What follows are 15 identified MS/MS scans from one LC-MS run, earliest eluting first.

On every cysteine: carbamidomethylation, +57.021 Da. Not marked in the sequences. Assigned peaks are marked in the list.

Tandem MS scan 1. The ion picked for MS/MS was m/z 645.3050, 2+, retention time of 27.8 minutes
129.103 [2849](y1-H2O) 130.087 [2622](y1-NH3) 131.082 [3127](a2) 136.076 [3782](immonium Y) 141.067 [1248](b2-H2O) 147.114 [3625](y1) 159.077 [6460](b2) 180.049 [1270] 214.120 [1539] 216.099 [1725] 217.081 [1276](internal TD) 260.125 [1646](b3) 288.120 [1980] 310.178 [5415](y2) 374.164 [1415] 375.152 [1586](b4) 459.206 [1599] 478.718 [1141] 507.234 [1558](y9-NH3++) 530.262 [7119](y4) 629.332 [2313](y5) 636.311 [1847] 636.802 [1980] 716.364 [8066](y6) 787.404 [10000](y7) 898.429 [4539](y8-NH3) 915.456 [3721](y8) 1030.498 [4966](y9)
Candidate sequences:
  TGTDQASVGYYK, 99%
Mods: none
Cleavages seen: 9 of 11
Observed mass: 1288.595 Da

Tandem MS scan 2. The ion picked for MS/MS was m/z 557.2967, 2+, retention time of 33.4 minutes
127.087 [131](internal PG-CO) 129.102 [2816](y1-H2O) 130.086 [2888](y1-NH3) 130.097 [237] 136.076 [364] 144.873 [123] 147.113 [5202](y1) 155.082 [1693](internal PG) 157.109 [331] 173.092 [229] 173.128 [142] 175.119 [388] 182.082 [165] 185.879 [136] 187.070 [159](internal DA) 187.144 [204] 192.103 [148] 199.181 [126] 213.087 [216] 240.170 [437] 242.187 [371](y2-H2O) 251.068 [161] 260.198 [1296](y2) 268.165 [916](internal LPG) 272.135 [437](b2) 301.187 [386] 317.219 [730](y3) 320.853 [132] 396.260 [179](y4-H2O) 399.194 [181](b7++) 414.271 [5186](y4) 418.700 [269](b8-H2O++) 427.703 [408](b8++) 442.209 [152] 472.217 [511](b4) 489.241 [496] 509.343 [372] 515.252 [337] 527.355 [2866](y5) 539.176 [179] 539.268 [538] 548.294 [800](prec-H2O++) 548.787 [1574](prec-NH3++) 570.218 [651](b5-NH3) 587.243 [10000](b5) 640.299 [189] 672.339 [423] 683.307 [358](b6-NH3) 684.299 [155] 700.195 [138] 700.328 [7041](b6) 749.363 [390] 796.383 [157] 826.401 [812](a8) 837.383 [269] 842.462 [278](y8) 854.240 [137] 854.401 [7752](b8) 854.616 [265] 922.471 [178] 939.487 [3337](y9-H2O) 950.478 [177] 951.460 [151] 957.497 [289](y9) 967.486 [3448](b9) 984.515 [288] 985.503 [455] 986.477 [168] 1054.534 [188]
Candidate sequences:
  RDAEDLPGLK, 99%
Mods: none
Cleavages seen: 8 of 9
Observed mass: 1112.579 Da

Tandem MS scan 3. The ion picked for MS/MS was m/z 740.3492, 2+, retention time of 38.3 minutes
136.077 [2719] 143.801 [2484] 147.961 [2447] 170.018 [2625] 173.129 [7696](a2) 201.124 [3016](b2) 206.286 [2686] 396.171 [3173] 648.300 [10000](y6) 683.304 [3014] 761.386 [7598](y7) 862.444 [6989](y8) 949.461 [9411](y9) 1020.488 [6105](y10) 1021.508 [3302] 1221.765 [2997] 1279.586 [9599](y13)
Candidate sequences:
  VTSGDASTISDEAAR, 90%
Mods: none
Cleavages seen: 6 of 14
Observed mass: 1478.684 Da

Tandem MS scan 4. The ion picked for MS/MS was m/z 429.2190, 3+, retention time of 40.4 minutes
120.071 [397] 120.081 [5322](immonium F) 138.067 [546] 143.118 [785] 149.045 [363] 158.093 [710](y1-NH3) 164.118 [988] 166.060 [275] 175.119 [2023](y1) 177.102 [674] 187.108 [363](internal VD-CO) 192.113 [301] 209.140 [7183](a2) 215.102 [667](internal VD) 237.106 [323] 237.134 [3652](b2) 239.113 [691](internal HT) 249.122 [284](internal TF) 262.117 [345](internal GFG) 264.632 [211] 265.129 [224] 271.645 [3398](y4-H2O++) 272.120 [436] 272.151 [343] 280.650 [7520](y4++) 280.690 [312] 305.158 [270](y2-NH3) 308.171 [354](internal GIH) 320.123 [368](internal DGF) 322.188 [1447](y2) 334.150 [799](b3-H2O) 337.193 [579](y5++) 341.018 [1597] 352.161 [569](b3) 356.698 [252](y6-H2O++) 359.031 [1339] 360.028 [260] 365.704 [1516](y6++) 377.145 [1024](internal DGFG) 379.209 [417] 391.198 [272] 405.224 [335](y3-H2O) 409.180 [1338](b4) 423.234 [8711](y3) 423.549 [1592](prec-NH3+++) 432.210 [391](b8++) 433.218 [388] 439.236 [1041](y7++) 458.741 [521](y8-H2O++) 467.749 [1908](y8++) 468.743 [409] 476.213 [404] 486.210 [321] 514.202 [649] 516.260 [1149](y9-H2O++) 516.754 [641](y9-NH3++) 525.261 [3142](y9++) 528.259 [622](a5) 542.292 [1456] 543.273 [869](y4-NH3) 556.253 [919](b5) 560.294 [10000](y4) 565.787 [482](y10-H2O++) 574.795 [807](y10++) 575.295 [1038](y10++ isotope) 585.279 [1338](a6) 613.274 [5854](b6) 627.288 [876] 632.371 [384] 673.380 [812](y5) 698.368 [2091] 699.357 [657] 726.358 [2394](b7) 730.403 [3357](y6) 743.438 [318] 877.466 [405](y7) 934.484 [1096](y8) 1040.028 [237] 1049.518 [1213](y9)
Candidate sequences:
  HVDGFGIHTFR, 99%
Mods: none
Cleavages seen: 10 of 10
Observed mass: 1284.635 Da

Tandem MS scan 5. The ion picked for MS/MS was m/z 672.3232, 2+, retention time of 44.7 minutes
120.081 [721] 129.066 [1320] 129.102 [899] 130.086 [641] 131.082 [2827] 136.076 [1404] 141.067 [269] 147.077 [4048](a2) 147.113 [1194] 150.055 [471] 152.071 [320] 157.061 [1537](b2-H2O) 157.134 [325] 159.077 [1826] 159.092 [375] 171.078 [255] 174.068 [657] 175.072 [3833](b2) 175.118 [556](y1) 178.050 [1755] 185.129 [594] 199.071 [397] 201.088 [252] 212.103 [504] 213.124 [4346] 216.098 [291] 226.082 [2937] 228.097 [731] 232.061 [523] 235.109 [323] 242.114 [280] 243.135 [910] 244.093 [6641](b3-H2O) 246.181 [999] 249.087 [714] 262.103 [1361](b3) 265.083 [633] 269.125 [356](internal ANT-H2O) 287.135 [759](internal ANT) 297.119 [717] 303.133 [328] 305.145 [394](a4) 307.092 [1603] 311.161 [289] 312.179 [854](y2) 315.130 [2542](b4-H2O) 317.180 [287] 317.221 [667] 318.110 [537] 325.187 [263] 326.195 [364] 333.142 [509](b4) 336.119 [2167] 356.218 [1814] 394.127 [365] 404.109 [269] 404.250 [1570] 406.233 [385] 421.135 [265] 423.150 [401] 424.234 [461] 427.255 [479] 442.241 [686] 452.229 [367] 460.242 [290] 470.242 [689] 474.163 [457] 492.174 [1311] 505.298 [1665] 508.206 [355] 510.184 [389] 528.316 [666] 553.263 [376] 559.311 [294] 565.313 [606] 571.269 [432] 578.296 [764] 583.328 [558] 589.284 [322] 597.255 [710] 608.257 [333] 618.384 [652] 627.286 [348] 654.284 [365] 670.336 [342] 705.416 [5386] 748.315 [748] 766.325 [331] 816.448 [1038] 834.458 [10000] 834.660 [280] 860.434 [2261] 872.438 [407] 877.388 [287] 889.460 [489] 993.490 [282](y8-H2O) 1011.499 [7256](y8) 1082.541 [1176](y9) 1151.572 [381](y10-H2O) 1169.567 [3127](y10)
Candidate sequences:
  SSSANTDVNRHR, 90%
Mods: none
Cleavages seen: 5 of 11
Observed mass: 1342.632 Da

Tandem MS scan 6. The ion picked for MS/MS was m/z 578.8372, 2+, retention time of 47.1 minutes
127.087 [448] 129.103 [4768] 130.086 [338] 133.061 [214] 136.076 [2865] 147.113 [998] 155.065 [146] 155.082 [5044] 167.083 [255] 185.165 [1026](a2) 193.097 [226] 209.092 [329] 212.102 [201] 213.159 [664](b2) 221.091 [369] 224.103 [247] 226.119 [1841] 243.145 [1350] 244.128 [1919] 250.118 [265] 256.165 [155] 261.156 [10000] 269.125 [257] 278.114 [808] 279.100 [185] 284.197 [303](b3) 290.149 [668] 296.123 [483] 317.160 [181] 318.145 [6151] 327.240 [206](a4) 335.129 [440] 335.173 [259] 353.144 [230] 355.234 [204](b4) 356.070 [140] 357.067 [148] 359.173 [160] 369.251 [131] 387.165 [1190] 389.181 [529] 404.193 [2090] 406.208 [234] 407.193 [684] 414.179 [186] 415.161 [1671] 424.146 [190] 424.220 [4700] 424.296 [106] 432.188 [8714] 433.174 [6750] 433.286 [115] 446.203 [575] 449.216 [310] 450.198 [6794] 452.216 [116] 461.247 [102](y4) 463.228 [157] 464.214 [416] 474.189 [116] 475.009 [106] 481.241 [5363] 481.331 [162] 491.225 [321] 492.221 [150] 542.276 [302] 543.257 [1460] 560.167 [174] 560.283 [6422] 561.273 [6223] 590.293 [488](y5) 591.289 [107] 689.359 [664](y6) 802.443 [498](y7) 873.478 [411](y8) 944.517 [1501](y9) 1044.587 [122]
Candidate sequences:
  LVAALVEQASR, 90%
Mods: none
Cleavages seen: 6 of 10
Observed mass: 1155.660 Da

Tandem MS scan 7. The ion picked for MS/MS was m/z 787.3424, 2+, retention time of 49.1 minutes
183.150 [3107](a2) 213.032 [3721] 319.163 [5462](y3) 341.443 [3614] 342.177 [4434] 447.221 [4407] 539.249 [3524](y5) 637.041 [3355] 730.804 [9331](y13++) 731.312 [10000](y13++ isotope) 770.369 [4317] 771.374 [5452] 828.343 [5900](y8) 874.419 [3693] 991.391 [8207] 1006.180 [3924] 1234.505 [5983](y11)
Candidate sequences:
  LPEGWYSSDGYGDK, 90%
Mods: none
Cleavages seen: 5 of 13
Observed mass: 1572.670 Da

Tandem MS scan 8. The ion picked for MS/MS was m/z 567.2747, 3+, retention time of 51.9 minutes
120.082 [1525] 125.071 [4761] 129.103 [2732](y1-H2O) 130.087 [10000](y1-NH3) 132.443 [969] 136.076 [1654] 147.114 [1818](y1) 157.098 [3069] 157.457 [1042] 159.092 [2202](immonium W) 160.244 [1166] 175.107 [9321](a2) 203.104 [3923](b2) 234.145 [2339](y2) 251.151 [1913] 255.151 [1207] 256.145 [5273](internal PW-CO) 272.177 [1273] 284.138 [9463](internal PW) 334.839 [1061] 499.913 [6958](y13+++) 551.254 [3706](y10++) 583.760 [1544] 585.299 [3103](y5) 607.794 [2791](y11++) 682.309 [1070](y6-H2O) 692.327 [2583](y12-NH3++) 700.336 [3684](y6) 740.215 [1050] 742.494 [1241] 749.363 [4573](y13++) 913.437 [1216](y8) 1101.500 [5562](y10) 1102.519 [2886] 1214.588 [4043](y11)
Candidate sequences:
  TTPWLGMNVDHDVSK, 99%
Mods: none
Cleavages seen: 8 of 14
Observed mass: 1698.802 Da

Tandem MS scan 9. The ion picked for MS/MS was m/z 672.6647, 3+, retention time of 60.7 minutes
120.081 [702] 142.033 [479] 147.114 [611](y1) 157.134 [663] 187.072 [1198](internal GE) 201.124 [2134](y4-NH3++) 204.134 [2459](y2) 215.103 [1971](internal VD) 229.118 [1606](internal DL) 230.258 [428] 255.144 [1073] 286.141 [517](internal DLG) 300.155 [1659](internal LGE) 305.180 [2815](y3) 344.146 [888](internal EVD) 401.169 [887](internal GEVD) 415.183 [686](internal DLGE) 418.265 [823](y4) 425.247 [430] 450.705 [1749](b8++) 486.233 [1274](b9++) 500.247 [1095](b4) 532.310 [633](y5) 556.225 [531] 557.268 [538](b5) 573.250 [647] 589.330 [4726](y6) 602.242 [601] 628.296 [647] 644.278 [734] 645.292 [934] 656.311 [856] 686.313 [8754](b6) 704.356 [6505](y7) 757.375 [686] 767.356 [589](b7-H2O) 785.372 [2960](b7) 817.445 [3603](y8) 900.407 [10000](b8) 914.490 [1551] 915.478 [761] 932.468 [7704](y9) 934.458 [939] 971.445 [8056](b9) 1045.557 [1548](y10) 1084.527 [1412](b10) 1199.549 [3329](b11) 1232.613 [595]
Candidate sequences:
  DRDLGEVDALDLDGNLTGK, 99%
Mods: none
Cleavages seen: 15 of 18
Observed mass: 2014.972 Da

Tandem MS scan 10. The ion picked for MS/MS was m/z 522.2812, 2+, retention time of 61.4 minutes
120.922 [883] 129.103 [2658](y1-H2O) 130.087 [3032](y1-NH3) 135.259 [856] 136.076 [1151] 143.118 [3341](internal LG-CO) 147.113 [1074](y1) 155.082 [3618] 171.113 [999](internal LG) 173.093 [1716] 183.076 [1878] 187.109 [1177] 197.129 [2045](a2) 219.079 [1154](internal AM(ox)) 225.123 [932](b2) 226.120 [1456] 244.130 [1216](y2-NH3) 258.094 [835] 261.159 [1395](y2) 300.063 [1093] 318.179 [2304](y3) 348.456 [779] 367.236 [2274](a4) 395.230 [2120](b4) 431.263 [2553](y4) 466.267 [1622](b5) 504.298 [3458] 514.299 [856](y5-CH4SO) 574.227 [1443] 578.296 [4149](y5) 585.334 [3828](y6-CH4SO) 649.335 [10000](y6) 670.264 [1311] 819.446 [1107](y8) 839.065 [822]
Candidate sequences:
  (pyro)-QLGLAM(ox)LGNK, 99%
Mods: cyclisation to pyroglutamate on the N-terminus and oxidation on M6
Cleavages seen: 7 of 9
Observed mass: 1042.548 Da

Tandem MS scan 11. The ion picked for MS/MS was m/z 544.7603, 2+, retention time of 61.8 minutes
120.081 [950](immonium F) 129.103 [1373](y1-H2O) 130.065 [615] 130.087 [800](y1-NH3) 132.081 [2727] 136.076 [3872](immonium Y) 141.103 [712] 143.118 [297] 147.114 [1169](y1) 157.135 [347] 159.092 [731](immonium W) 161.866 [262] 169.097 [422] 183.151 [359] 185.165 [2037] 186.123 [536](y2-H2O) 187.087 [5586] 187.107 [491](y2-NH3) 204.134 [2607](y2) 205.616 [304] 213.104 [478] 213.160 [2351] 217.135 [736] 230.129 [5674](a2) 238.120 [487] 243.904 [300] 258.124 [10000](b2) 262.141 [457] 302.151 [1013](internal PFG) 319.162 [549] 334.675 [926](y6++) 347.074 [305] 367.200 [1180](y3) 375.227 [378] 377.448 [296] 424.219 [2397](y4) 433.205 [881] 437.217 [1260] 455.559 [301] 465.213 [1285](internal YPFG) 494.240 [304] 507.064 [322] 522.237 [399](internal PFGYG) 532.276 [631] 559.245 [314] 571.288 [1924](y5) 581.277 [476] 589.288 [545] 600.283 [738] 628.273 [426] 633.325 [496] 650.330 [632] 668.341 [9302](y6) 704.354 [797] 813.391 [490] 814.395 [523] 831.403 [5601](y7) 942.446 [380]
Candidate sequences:
  AWYPFGYGK, 99%
Mods: none
Cleavages seen: 7 of 8
Observed mass: 1087.506 Da

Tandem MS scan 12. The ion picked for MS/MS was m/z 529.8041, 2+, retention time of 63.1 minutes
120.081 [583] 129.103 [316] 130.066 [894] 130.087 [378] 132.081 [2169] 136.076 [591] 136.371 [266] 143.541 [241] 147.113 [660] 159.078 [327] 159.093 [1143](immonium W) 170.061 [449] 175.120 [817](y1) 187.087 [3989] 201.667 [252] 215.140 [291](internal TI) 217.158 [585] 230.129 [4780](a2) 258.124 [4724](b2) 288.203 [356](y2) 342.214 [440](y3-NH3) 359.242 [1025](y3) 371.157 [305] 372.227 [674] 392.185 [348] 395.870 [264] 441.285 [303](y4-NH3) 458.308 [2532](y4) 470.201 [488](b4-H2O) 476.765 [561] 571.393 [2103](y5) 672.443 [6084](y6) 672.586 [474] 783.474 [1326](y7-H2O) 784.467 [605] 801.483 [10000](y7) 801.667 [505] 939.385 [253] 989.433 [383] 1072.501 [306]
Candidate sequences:
  AWETIVALR, 99%
Mods: none
Cleavages seen: 7 of 8
Observed mass: 1057.594 Da

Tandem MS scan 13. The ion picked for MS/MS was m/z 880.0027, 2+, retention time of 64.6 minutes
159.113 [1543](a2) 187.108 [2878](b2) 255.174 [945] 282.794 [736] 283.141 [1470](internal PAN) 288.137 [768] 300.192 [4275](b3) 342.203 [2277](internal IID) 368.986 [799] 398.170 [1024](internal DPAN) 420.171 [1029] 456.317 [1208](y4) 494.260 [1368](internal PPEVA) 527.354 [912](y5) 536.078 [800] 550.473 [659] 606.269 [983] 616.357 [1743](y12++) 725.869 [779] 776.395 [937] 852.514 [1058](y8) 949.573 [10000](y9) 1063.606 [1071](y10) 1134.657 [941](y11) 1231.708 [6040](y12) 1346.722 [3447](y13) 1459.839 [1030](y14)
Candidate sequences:
  SVIIDPANPPEVAPVLK, 99%
Mods: none
Cleavages seen: 10 of 16
Observed mass: 1757.991 Da

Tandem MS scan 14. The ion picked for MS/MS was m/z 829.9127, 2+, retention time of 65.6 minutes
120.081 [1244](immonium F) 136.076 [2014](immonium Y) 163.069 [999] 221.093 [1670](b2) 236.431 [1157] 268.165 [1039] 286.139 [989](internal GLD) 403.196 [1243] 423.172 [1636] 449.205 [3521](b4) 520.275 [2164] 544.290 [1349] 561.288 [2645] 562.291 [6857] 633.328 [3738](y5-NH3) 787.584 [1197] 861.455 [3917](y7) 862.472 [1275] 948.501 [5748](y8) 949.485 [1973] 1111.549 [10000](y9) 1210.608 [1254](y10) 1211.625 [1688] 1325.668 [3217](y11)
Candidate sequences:
  YGLDVYSPNINTFR, 90%
Mods: none
Cleavages seen: 6 of 13
Observed mass: 1657.811 Da

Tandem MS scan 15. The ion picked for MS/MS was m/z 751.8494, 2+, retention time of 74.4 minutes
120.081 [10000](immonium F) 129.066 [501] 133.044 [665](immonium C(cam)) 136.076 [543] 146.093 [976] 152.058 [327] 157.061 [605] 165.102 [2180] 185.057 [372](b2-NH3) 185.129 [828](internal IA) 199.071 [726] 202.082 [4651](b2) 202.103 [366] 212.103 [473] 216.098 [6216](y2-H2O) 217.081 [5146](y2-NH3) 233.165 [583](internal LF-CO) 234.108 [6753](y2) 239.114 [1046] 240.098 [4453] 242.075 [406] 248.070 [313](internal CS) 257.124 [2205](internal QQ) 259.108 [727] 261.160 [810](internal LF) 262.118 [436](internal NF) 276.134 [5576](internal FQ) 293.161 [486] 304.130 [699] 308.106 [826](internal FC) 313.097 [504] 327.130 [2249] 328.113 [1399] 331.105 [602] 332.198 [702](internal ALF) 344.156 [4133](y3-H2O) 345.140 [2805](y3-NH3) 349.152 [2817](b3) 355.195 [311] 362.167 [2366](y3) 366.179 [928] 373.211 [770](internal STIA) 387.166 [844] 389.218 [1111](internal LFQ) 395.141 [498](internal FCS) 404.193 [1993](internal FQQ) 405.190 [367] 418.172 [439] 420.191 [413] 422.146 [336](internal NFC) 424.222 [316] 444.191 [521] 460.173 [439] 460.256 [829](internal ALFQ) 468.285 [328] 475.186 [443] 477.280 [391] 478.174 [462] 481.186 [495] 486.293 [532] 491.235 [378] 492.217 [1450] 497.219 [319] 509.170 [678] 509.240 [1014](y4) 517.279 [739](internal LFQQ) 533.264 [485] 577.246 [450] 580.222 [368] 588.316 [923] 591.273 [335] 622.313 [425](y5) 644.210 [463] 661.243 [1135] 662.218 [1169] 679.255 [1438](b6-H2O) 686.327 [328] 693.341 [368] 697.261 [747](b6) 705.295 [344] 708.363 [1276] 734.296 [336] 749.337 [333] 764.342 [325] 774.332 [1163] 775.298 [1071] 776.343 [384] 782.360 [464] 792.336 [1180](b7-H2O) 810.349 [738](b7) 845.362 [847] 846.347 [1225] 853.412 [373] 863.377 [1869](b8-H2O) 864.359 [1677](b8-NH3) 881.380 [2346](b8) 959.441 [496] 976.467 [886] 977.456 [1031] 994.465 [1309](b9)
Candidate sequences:
  SNFCSTIALFQQS, 99%
Mods: only the fixed ones
Cleavages seen: 8 of 12
Observed mass: 1501.684 Da

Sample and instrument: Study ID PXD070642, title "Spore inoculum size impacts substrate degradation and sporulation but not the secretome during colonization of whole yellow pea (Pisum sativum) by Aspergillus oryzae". Species in the dataset: Lathyrus oleraceus and Aspergillus oryzae RIB40. Aqueous extracts of colonized peas; SDC lysis, TCEP/CAA reduction-alkylation, Lys-C/trypsin digestion, C18 cleanup; nanoLC C18 85 min gradient, Orbitrap Exploris 480 DDA HCD, technical triplicates. Recorded for this sample: material: aqueous extract of colonized pea; time: 7 days; medium: whole yellow pea (solid-state fermentation). Proteins were digested with trypsin. Source instrument: Orbitrap Exploris 480.